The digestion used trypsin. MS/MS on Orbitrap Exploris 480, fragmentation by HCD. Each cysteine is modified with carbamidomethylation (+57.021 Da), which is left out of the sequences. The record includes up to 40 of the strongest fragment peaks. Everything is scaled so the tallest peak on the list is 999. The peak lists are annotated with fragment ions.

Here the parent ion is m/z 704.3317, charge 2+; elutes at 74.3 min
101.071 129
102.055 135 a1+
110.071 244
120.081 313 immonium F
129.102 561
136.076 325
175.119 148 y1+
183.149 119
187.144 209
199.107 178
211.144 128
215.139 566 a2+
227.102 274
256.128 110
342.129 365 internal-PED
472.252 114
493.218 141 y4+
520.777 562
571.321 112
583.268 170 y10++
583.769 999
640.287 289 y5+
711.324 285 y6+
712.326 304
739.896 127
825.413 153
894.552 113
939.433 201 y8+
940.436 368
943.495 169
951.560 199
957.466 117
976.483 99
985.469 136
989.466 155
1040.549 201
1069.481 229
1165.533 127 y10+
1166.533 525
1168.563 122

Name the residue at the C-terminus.
Residue: arginine (R).

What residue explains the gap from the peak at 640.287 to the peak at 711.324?
Observed difference: 71.037. Matching residue: alanine (A). Residue mass: 71.037.

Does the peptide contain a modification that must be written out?
None.

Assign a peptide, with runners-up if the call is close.
EIPEDLAFACSR 99%

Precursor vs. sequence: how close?
Theory gives m/z 704.3323; the error is then -0.8 ppm.